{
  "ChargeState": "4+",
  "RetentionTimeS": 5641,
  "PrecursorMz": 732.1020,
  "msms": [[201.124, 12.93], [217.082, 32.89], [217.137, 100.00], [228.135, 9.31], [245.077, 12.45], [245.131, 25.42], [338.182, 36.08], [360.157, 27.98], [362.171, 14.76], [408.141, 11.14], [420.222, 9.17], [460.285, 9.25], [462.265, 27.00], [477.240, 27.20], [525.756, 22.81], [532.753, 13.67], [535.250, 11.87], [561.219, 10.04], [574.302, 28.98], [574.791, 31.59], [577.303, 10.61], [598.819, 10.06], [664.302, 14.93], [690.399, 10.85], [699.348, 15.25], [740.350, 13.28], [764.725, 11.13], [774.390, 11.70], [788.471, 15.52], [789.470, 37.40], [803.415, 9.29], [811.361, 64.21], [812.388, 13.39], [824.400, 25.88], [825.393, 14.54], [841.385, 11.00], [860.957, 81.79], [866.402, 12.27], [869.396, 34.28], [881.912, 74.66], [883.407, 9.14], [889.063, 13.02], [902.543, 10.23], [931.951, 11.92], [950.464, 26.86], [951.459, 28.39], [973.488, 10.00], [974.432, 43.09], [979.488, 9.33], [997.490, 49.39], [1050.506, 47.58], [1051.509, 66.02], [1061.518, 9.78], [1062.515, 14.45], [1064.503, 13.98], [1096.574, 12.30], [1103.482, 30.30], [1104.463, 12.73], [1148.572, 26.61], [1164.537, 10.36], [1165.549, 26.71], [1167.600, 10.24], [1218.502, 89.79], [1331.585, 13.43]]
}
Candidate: LLEAHEEQNVDSYTEAVKEYDSISR, 0.99
Molecular formula: C125H193N33O48 | Calculated monoisotopic mass: 2924.3676 Da | Error: +3.9 ppm | Bonds covered: 12 of 24 | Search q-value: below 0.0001 | Source protein: Alpha-soluble NSF attachment protein (Napa, Q9DB05) | Position in protein: 247-271 | Species: Mus musculus | Precursor neutral mass: 2924.379 Da | Stretches of unproven order: L1-Q8, S12-Y13, T14-E15, S22-R25
Peak labels: y4 (462.265); y5 (577.303); y6 (740.350); y7 (869.396); y8 (997.490); y9 (1096.574); y10 (1167.600); y12++ (699.348); y14++ (824.400); y15++ (881.912); b8 (950.464); b9 (1064.503); b9++ (532.753); y6-NH3++ (362.171); y8-H2O (979.488); b6-H2O++ (338.182); internal EYD (408.141); b8 isotope (951.459)

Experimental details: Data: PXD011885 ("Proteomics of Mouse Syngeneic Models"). The material is from Mus musculus. Conditions of this sample: strain: LLCsr; tumor type: lung cancer; extract: membrane-enriched fraction. Digestion of the proteins employed trypsin. Spectra from Q Exactive, fragmentation method HCD.